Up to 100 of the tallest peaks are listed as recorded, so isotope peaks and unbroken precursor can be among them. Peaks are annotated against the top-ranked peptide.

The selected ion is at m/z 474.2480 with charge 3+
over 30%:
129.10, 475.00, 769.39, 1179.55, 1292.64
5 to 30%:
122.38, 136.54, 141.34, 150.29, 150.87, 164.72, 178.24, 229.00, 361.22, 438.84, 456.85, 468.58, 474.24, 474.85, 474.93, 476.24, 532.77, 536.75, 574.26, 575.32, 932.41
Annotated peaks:
* 361.22 = y3 +VSR
* 476.24 = y4 +D
* 575.32 = y5 +V
* 769.39 = y7 +GH
* 532.77 = y10++ +ASH
* 1179.55 = y11 +D
* 1292.64 = y12 +L
* 468.58 = parent-NH3+++
Putative peptide: KLDASHGHVDVSR (99%)
Modifications: none | Elemental formula: C59H97N21O20 | Intensity explained: 51% | Cleavages seen: 7 of 12 | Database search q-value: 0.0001

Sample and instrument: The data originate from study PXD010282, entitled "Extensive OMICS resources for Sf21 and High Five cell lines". Species in the dataset: Spodoptera frugiperda and Trichoplusia ni. Recorded for this sample: strain: High Five; material: cells; extract: tryptic peptides, high pH reversed-phase prefractionated; method: MaxQuant Andromeda peak list, HCD FTMS. Digestion enzyme: trypsin. Fragment peaks have been charge-reduced to 1+ wherever their charge could be determined.